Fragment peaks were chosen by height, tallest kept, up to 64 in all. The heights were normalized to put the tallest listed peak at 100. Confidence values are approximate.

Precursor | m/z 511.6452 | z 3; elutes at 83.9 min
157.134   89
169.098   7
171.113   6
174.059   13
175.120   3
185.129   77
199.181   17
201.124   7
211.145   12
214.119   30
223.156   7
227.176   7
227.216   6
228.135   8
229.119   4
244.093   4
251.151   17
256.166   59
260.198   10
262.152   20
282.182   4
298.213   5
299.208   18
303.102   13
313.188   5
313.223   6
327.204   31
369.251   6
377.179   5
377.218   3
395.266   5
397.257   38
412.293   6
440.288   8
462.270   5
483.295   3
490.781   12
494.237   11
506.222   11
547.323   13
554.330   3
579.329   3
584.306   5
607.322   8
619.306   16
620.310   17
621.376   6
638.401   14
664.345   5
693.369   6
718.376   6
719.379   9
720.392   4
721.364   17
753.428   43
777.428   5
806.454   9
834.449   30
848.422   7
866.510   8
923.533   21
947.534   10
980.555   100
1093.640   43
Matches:
#1 LAAAILGGIDQIHIK: 0.99
Mods: none
Elemental formula: C70H121N19O19
Calculated monoisotopic mass: 1531.9086 Da
Intensity explained: 73%
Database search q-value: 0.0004
Source protein: rRNA 2'-O-methyltransferase fibrillarin (fbl, Q7ZTZ4)
Position in protein: 140-154
Precursor neutral mass: 1531.914 Da
Residues the ladder does not order: L1-A2, Q11-I12, I14-K15
Matched peaks:
980.555  y9
157.134  a2
185.129  b2
256.166  b3
753.428  y6
1093.640  y10
397.257  y3
327.204  b4
214.119  AAA internal
923.533  y8
299.208  a4
199.181  IL-28 internal
251.151  IH internal
638.401  y5
547.323  y10^2+
490.781  y9^2+
494.237  DQIH internal
260.198  y2
228.135  LGG internal
440.288  b5
866.510  y7
227.176  IL internal
201.124  ID-28 internal
223.156  IH-28 internal
171.113  LG internal
412.293  a5
369.251  AAIL internal
621.376  y5-17
462.270  y8^2+
298.213  AIL internal
244.093  DQ internal
229.119  ID internal
377.218  y6^2+

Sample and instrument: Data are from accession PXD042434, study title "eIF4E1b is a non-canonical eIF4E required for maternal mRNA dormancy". The sample was obtained from Danio rerio. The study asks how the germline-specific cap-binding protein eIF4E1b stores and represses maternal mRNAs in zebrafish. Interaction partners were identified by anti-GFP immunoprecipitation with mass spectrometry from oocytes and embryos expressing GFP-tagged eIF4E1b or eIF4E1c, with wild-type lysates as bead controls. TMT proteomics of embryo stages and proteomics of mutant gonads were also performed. The enzyme used for digestion was trypsin. Acquired with HCD fragmentation.